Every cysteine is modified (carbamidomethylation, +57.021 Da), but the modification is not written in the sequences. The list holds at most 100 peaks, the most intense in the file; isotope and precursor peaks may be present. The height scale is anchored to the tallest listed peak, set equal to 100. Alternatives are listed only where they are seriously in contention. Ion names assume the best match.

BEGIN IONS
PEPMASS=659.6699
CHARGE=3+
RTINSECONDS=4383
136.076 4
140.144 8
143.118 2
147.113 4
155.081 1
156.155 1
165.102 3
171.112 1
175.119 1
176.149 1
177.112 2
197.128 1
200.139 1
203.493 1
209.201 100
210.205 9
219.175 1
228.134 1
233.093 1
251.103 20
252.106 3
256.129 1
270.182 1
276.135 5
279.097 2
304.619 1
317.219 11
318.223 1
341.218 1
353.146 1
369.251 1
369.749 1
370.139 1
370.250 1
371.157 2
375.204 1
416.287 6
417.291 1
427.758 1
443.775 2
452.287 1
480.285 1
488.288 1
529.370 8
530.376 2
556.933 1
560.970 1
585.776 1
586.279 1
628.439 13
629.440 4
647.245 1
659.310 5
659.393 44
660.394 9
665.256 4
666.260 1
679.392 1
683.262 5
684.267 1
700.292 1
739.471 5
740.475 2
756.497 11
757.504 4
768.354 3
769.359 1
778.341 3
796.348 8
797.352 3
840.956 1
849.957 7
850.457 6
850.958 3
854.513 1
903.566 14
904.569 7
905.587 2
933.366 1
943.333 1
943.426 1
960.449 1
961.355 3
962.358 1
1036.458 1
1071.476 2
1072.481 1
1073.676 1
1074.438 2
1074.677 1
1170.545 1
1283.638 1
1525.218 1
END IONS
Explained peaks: 136.076 [Imm-Y], 143.118 [internal-GL-CO], 147.113 [y1], 155.081 [internal-PG], 171.112 [internal-GL], 200.139 [internal-QV-CO], 228.134 [internal-QV], 251.103 [a2], 252.106 [a2+i], 256.129 [internal-PGT], 270.182 [internal-LVG], 276.135 [internal-FQ], 279.097 [b2], 317.219 [y3], 318.223 [y3+i], 341.218 [internal-QVL], 369.251 [internal-VLVG], 371.157 [internal-PGTD], 375.204 [internal-FQV], 416.287 [y4], 417.291 [y4+i], 443.775 [y8-NH3²⁺], 452.287 [y8²⁺], 488.288 [internal-LFQV], 529.370 [y5], 530.376 [y5+i], 628.439 [y6], 629.440 [y6+i], 739.471 [y7-NH3], 740.475 [y7-NH3+i], 756.497 [y7], 757.504 [y7+i], 840.956 [y17-H2O²⁺], 849.957 [y17²⁺], 850.457 [y17²⁺+i], 850.958 [y17²⁺+2i], 903.566 [y8], 904.569 [y8+i], 961.355 [b10], 962.358 [b10+i], 1073.676 [y10], 1074.438 [b11], 1074.677 [y10+i]
Putative peptide: DYPGTDN[-17.0265]GTGLFQVLVGLK
Probability: 65%
Observed mass: 1975.988 Da

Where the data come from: Source species: Synechocystis sp. PCC 6803 substr. GT-I. Experimental condition: strain: PCC 6803 substrain GT-I; material: cells; medium: BG-11; setting: turbidostat photobioreactor, artificial day-night light regime, 7% CO2. Cleaved with trypsin. Recorded with HCD fragmentation (instrument: Q Exactive HF).